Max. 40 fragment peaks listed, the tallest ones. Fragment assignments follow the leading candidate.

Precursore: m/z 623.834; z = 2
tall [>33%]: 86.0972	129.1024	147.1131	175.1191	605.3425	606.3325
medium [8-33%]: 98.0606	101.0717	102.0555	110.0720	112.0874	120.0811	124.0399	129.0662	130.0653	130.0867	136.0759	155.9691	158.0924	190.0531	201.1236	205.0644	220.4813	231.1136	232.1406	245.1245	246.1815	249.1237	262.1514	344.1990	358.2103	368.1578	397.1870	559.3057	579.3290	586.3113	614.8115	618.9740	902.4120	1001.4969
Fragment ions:
y1: 147.11
y2: 246.18
b8: 902.41
b9: 1001.50
y1-H2O: 129.10
y1-NH3: 130.09
immonium L/I: 86.10
immonium E: 102.06
immonium R-NH3: 112.09
Best hit: TAREDLESVVK, probability 0.90
Mods: none | Intensity explained: 30% | Precursor neutral mass: 1245.653 Da

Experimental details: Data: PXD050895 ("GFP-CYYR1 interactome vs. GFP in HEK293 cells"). Species: Homo sapiens. Sample details: strain: HEK293; material: cell lysate; extract: GFP-Trap affinity pull-down. The digest was prepared with trypsin. Fragmentation was carried out by HCD, with Q Exactive HF-X as the instrument.